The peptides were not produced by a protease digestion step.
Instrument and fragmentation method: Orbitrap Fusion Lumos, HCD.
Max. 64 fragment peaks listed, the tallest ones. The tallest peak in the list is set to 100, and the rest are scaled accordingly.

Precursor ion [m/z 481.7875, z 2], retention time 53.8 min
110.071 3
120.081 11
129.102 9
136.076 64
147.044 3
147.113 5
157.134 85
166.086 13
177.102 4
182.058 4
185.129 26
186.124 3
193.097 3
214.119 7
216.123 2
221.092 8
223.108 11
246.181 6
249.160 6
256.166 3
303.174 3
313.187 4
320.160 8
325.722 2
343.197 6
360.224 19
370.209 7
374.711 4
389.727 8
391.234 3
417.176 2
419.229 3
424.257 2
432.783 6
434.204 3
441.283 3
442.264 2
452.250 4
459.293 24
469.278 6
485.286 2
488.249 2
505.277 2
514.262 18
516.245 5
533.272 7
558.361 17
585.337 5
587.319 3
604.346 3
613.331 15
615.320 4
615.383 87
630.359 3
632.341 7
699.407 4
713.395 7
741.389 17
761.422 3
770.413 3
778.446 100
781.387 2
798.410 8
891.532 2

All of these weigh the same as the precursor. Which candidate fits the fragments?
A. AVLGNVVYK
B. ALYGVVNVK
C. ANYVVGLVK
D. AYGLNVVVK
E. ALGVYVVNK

Option B: ALYGVVNVK.

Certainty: near certain
Fragment assignments:
778.446,y(7)
615.383,y(6)
157.134,a(2)
136.076,imm Y
185.129,b(2)
459.293,y(4)
360.224,y(3)
558.361,y(5)
129.102,y(1)-H2O
221.092,internal YG
389.727,y(7)++
320.160,internal YGV
370.209,internal GVVN
214.119,internal VN
343.197,y(3)-NH3
246.181,y(2)
585.337,b(6)-H2O
147.113,y(1)
313.187,internal VVN
441.283,y(4)-H2O
419.229,internal YGVV
761.422,y(7)-NH3
256.166,internal GVV
186.124,internal VN-CO
193.097,internal YG-CO
442.264,y(4)-NH3
891.532,y(8)